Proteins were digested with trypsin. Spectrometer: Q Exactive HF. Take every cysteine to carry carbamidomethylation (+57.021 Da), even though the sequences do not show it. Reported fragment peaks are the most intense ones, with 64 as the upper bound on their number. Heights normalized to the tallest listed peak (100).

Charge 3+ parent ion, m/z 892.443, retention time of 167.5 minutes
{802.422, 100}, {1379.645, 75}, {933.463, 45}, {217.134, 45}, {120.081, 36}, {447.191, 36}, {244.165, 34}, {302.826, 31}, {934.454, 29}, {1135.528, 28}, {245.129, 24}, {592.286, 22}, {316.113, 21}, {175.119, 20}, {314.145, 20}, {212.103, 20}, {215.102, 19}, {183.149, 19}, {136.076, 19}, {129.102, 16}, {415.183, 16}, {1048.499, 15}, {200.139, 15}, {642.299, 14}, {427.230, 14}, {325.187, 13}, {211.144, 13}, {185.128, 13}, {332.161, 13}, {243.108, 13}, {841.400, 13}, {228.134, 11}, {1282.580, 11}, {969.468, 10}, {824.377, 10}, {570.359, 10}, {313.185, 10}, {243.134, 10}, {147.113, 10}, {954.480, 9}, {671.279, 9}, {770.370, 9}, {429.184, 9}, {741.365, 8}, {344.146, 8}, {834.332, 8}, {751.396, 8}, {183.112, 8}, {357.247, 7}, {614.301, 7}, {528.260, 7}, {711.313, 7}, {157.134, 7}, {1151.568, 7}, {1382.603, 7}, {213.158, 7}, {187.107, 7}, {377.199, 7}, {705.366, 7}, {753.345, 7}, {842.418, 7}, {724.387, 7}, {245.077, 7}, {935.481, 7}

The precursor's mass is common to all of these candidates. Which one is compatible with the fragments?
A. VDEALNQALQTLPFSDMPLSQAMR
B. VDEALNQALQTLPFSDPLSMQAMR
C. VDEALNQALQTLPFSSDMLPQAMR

VDEALNQALQTLPFSDMPLSQAMR, listed as A.

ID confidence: very strong, 99%
Interpreted peaks: 175.119 y1, 377.199 y3, 592.286 y5, 705.366 y6, 802.422 y7, 933.463 y8, 1048.499 y9, 1135.528 y10, 1282.580 y11, 1379.645 y12, 215.102 b2, 344.146 b3, 415.183 b4, 528.260 b5, 642.299 b6, 770.370 b7, 841.400 b8, 954.480 b9, 753.345 b7-NH3, 824.377 b8-NH3, 187.107 a2, 157.134 int AL-CO, 183.149 int LP-CO, 185.128 int AL, 200.139 int LN-CO, 211.144 int LP, 217.134 int PF-CO, 228.134 int LN, 243.108 int NQ, 245.077 int DE, 245.129 int PF, 313.185 int QAL, 314.145 int NQA, 316.113 int DEA, 332.161 int PFS, 427.230 int ALNQ, 120.081 Imm-F